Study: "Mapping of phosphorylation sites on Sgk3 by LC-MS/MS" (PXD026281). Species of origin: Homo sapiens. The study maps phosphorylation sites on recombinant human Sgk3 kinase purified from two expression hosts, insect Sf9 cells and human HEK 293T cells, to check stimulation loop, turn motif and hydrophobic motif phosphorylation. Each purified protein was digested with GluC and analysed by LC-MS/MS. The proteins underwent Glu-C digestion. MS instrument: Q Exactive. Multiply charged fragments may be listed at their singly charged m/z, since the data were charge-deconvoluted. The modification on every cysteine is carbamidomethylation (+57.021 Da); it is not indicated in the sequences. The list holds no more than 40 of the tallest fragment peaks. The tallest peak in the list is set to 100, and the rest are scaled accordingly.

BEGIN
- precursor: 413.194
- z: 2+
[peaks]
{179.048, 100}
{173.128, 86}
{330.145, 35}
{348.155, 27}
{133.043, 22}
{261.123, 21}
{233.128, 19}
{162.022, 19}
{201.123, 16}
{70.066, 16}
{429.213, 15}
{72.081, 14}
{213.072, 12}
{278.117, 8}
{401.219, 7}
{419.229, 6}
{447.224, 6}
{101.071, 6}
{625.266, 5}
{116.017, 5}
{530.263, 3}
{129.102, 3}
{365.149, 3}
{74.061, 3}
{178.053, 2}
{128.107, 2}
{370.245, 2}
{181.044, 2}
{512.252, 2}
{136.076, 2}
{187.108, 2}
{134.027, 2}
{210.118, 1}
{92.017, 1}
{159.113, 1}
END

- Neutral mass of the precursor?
  By the relation M = (m/z − 1.00728) × 2, M is 824.373 Da.

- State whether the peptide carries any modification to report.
  None to report.

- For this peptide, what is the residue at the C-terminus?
  Cysteine, written C.

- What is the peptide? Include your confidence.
  TVPYSVC (98%)

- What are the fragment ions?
  179.048 y1 | 278.117 y2 | 365.149 y3 | 625.266 y5 | 201.123 b2 | 530.263 b5-H2O | 74.061 a1 | 173.128 a2 | 159.113 internal SV-CO | 187.108 internal SV | 233.128 internal PY-CO | 261.123 internal PY | 330.145 internal PYS-H2O | 348.155 internal PYS | 447.224 internal VPYS | 70.066 immonium P | 72.081 immonium V | 133.043 immonium C(cam) | 136.076 immonium Y

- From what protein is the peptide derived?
  Voltage-gated inwardly rectifying potassium channel KCNH3 (KCNH3, Q9ULD8), residues 241 to 247 (shared; other genes: 1).

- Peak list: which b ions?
  b2.

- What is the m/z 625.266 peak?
  The signal at m/z 625.266 is annotated y5: the last 5 residues (PYSVC), charge 1+.

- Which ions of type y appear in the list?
  y1, y2, y3 and y5.